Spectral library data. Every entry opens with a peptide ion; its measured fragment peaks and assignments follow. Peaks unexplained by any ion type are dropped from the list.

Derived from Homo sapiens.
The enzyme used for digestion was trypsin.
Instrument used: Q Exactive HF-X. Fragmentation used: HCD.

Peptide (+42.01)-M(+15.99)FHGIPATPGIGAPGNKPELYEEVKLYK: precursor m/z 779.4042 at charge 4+
```
1411.764=28 = y11 13C
1410.748=27 = y11
1101.600=27 = y20 2+
1071.563=8 = y8
1067.497=31 = b10
1053.071=17 = y19 2+
968.014=56 = y17 2+
959.520=8 = y17-NH3 2+
939.493=14 = y16 2+
913.422=50 = b8
908.501=9 = y7
903.983=91 = y15 2+
895.419=47 = b8-H2O
855.449=8 = y14 2+
812.376=39 = b7
762.431=19 = y6-NH3
734.730=44 = y20 3+
705.874=8 = y11 2+
644.287=100 = b5
616.289=13 = a5
602.987=16 = y15 3+
580.284=12 = b5-CH4SO
531.201=22 = b4
525.247=11 = b10-H2O 2+
474.180=8 = b3
423.259=13 = y3
397.222=39 = int PGNK
396.225=21 = int PGIGA
371.174=7 = b6 2+
325.188=16 = int PGIG
310.174=12 = y2
283.138=10 = int GAPG
270.143=6 = int PAT
269.123=13 = int PGN
268.165=16 = int GIP
228.134=6 = int GIG
```
Probability correct: 0.99

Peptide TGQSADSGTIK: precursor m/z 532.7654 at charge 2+
```
889.424=6 = y9-NH3
778.391=55 = y8
691.360=17 = y7
620.325=15 = y6
505.297=15 = y5
473.728=5 = y10-NH3 2+
444.724=28 = y9-H2O 2+
427.197=4 = b5-H2O
418.266=5 = y4
361.240=4 = y3
287.135=16 = b3
260.196=11 = y2
159.077=44 = b2
147.113=55 = y1
131.081=15 = a2
130.087=16 = y1-NH3
129.102=100 = y1-H2O
101.108=8 = immonium K
101.071=73 = immonium Q
86.097=16 = immonium L/I
84.081=66 = immonium K-NH3
84.045=15 = immonium Q-NH3
74.061=27 = a1
```
Probability correct: 0.99

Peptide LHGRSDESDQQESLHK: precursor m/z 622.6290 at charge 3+
```
997.431=37 = b9
876.895=20 = y15 2+
808.370=96 = y14 2+
799.853=16 = y14-NH3 2+
726.798=19 = b13-NH3 2+
726.316=17 = b13-H2O 2+
616.959=44 = parent-NH3 3+
616.628=22 = parent-H2O 3+
613.331=50 = y5
499.220=32 = b9 2+
484.288=14 = y4
441.706=15 = b8 2+
333.671=16 = b6 2+
284.172=37 = y2
266.161=33 = y2-H2O
251.150=100 = b2
223.155=42 = a2
147.113=54 = y1
130.086=30 = y1-NH3
129.102=87 = y1-H2O
```
Probability correct: 0.99

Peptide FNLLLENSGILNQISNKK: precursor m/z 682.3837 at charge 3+
```
1315.722=8 = y12
1201.689=10 = y11
1114.643=13 = y10
944.556=34 = y8
940.519=9 = y17-H2O 2+
892.503=11 = y16 2+
835.975=29 = y15 2+
831.469=22 = y7
779.433=54 = y14 2+
770.917=7 = y14-NH3 2+
722.894=24 = y13 2+
714.383=12 = y13-NH3 2+
713.885=8 = y13-H2O 2+
658.371=16 = y12 2+
601.348=7 = y11 2+
589.369=9 = y5
476.284=21 = y4
375.202=38 = b3
358.176=7 = b3-NH3
341.218=8 = int NLL
330.180=15 = int SNK
275.207=8 = y2
262.118=100 = b2
258.145=7 = int SGI
245.092=19 = b2-NH3
234.123=11 = a2
147.113=21 = y1
```
Probability correct: 0.99